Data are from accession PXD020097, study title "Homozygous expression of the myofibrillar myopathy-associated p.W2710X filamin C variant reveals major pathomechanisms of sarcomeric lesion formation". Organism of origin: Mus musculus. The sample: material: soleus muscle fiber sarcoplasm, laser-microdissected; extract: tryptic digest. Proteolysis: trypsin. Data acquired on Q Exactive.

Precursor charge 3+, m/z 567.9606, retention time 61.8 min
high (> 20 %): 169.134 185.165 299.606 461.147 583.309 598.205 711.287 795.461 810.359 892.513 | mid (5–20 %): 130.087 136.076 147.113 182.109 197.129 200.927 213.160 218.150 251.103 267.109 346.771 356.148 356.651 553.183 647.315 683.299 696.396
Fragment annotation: 147.113 [y(1)+], 218.150 [y(2)+], 583.309 [y(5)+], 696.396 [y(6)+], 795.461 [y(7)+], 892.513 [y(8)+], 461.147 [b(3)+], 598.205 [b(4)+], 299.606 [b(4)++], 711.287 [b(5)+], 356.148 [b(5)++], 810.359 [b(6)+], 130.087 [y(1)-NH3+], 169.134 [internal-VP-CO], 185.165 [internal-LV-CO], 197.129 [internal-VP], 213.160 [internal-LV], 267.109 [internal-EH], 136.076 [Y immonium]
Possible peptides:
* [+57.0215]-C[+57.0215]NEHLVPVLTYTAK (0.70)